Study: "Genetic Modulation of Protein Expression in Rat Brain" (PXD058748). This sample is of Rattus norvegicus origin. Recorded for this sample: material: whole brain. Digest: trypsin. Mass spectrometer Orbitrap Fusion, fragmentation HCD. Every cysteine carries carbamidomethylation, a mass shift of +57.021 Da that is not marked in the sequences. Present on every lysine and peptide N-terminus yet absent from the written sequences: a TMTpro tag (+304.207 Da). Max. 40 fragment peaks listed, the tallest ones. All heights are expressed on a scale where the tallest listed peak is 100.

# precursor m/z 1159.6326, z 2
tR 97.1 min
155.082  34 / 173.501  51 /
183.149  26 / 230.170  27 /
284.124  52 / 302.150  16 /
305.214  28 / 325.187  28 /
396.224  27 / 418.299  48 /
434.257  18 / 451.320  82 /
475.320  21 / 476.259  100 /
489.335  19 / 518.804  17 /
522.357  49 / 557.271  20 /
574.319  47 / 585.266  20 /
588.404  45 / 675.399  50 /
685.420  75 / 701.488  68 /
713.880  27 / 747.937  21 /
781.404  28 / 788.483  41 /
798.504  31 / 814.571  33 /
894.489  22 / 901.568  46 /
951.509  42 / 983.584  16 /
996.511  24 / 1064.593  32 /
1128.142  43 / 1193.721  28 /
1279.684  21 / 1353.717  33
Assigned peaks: b1 +L at 418.30; b2 +A at 489.34; b4 +AD at 675.40; b5 +L at 788.48; b6 +L at 901.57; y10-CH4SO at 996.51; y13-CH4SO at 1353.72; intact tag at 305.21
Best hit: LAADLLPFIPSM[Oxidation]TPGEVAR
Confidence in the match: 90%
Not ruled out: none close
Modifications: oxidation on M12
Chemical formula: C99[13C]7H173N23[15N]2O30S
Theoretical neutral mass: 2317.2676 Da
Precursor error: -7.3 ppm
Share of listed intensity explained: 20%
Cleavages seen: 5 of 18
Taxon: Rattus norvegicus
Order not fixed by the main ion series: A3-D4, P7-R19